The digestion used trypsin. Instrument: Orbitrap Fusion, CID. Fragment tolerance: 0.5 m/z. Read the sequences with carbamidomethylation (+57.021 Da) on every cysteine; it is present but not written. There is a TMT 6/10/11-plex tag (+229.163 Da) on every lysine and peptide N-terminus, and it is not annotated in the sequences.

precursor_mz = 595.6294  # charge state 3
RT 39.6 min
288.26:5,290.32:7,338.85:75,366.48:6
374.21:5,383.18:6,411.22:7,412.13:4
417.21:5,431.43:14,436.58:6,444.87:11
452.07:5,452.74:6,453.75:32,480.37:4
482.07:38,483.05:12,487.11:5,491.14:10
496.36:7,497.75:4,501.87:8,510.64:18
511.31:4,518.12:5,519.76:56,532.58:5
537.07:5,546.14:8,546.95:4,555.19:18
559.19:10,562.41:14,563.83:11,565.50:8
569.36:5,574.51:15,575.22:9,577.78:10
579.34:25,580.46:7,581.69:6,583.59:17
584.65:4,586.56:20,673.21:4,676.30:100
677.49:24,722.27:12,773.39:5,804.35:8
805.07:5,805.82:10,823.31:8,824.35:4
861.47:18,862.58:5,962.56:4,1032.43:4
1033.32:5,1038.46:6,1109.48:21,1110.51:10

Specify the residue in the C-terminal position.
That is arginine (R).

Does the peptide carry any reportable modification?
No modifications to list.

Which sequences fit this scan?
TCACTTGGAPPVAHR, probability 99%

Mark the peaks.
338.85 is y6(2+), 374.21 is y7(2+), 383.18 is y3, 431.43 is y9(2+), 482.07 is y10(2+) or y4, 491.14 is b2 or b7(2+), 510.64 is b8-H2O(2+), 519.76 is b8(2+), 555.19 is b9(2+), 579.34 is y5, 580.46 is y5 M+1, 676.30 is y6, 677.49 is y6 M+1, 722.27 is b4, 804.35 is y8, 805.82 is b14(2+), 823.31 is b5, 824.35 is b5 M+1, 861.47 is y9, 862.58 is y9 M+1, 962.56 is y10, 1038.46 is b8, 1109.48 is b9, 1110.51 is b9 M+1

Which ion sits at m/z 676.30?
What appears at m/z 676.30 is y6, namely the last 6 residues (PPVAHR), charge 1+.

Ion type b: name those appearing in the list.
b4, b5, b8, b9 and b14.

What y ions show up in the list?
y3, y5, y6, y7, y8, y9 and y10.

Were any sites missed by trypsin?
None.